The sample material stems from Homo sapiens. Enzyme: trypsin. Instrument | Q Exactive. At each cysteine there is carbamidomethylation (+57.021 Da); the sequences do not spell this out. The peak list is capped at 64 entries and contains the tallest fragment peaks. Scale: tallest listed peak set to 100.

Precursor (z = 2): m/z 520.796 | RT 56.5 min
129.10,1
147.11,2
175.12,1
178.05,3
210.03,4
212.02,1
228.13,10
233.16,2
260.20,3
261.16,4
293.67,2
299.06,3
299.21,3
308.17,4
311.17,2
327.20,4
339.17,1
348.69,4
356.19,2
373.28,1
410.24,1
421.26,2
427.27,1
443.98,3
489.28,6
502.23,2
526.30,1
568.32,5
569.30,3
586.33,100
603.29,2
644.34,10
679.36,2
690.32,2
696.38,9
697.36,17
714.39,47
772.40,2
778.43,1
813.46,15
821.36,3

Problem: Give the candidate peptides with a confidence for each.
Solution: GGLVQPGGSLR [almost certain, 99%]

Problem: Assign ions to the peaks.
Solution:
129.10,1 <?>
147.11,2 <?>
175.12,1 <y1>
178.05,3 <?>
210.03,4 <?>
212.02,1 <?>
228.13,10 <b3>
233.16,2 <?>
260.20,3 <?>
261.16,4 <?>
293.67,2 <y6++>
299.06,3 <?>
299.21,3 <a4>
308.17,4 <?>
311.17,2 <?>
327.20,4 <b4>
339.17,1 <?>
348.69,4 <y7-H2O++>
356.19,2 <?>
373.28,1 <?>
410.24,1 <?>
421.26,2 <?>
427.27,1 <?>
443.98,3 <?>
489.28,6 <y5>
502.23,2 <?>
526.30,1 <?>
568.32,5 <y6-H2O>
569.30,3 <y6-NH3>
586.33,100 <y6>
603.29,2 <?>
644.34,10 <?>
679.36,2 <?>
690.32,2 <?>
696.38,9 <y7-H2O>
697.36,17 <y7-NH3>
714.39,47 <y7>
772.40,2 <?>
778.43,1 <?>
813.46,15 <y8>
821.36,3 <?>

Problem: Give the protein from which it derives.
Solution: Immunoglobulin heavy variable 3-64D (IGHV3-64D, A0A0J9YX35), residues 28 to 38; the same sequence is also encoded elsewhere (other genes: 8).

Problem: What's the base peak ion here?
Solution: m/z 586.33, ion y6, the last 6 residues (PGGSLR), charge 1+.